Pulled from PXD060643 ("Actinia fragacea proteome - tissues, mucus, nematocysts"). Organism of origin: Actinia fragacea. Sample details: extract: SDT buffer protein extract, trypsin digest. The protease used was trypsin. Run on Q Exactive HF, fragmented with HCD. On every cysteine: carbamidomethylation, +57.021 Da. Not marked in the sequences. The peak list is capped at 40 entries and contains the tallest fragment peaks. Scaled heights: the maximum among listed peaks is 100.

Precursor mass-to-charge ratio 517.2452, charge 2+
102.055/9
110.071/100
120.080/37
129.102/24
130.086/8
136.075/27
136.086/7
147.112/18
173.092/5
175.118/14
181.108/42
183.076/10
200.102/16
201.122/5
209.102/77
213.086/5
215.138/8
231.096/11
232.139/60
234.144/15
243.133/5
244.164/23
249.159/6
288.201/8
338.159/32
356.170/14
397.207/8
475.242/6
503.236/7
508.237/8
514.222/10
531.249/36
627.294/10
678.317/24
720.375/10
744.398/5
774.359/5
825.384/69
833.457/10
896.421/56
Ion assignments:
175.12: y1+
232.14: y2+
531.25: y5+
678.32: y6+
825.38: y7+
896.42: y8+
209.10: b2+
356.17: b3+
503.24: b4+
514.22: y5-NH3+
338.16: b3-H2O+
181.11: a2+
475.24: a4+
508.24: p-H2O++
110.07: Imm-H
120.08: Imm-F
Plausible peptides:
* HAFFPSDGR [99%]
Mods: none; Share of listed intensity explained: 70%; Cleavages seen: 6 of 8; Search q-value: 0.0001; Specificity: one end was not made by the enzyme; Order not fixed by the main ion series: P5-D7